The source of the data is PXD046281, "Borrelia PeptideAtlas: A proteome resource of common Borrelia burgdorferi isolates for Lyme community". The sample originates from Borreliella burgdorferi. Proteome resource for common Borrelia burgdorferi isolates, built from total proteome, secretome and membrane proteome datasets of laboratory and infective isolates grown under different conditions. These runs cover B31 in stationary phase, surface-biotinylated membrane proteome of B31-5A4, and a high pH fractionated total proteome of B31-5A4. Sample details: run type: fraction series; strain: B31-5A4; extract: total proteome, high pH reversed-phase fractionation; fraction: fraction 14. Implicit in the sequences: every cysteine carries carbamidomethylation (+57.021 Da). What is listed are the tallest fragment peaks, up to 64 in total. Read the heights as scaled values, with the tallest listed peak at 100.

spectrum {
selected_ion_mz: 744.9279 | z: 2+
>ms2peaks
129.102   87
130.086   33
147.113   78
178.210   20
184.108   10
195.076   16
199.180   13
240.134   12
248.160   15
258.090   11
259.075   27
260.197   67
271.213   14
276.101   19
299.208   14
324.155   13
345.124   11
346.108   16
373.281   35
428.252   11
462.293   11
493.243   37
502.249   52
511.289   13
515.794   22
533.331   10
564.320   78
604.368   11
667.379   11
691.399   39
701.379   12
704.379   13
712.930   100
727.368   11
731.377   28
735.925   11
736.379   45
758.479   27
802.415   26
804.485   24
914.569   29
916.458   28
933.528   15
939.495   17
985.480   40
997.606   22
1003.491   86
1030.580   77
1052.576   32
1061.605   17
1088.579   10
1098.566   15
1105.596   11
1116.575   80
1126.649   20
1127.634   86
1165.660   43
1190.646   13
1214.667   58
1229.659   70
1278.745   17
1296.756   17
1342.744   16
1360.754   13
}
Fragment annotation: 147.113 y1 | 260.197 y2 | 373.281 y3 | 758.479 y7 | 914.569 y9 | 1061.605 y10 | 1190.646 y11 | 1360.754 y13 | 299.208 b3 | 428.252 b4 | 731.377 b7 | 802.415 b8 | 916.458 b9 | 1003.491 b10 | 502.249 b10++ | 1116.575 b11 | 1229.659 b12 | 1342.744 b13 | 129.102 y1-H2O | 130.086 y1-NH3 | 997.606 y10-CH4SO | 1126.649 y11-CH4SO | 1296.756 y13-CH4SO | 511.289 b5-CH4SO | 667.379 b7-CH4SO | 939.495 b10-CH4SO | 985.480 b10-H2O | 493.243 b10-H2O++ | 1052.576 b11-CH4SO | 1098.566 b11-H2O | 1165.660 b12-CH4SO | 1278.745 b13-CH4SO | 271.213 a3 | 1088.579 a11 | 712.930 precursor-CH4SO++ | 735.925 precursor-H2O++
Top candidate: KGIEM[+15.9949]GVANSILIK (99%)
Mass error: +2.1 ppm
Cleavages seen: 11 of 13
Order taken from the database: G2-I3, G6-V7